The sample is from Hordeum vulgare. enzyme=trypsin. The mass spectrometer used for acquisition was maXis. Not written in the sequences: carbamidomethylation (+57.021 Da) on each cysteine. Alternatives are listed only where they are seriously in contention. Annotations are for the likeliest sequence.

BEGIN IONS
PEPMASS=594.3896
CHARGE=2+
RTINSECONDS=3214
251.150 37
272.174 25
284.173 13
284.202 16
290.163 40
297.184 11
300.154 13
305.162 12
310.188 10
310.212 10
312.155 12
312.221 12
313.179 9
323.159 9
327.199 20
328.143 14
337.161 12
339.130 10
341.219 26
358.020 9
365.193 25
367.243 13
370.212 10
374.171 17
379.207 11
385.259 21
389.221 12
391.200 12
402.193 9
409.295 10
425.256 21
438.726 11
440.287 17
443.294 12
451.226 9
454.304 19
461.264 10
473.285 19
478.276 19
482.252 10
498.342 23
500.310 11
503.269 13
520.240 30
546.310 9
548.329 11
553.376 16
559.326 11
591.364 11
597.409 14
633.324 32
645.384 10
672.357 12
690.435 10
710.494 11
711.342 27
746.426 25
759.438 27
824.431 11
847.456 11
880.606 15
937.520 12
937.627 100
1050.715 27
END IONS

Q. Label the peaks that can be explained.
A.
272.174	y2 +PR
385.259	y3 +L
498.342	y4 +L
597.409	y5 +V
710.494	y6 +L
880.606	y8 +GL
937.627	y9 +G
1050.715	y10 +L
251.150	b2 +HL
365.193	b4 +GG
478.276	b5 +L
591.364	b6 +L
690.435	b7 +V
290.163	b3-H2O
341.219	int(LGGL)

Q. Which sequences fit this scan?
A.
* HLGGLLVLLPR (prob. 99%)

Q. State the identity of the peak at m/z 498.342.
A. Identity of m/z 498.342: y4 - the last 4 residues (LLPR), charge 1+.

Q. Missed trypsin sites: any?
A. There are none.

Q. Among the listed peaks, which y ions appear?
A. y2, y3, y4, y5, y6, y8, y9 and y10.

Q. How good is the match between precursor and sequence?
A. Calculated m/z 594.3848 implies an error of +8.1 ppm.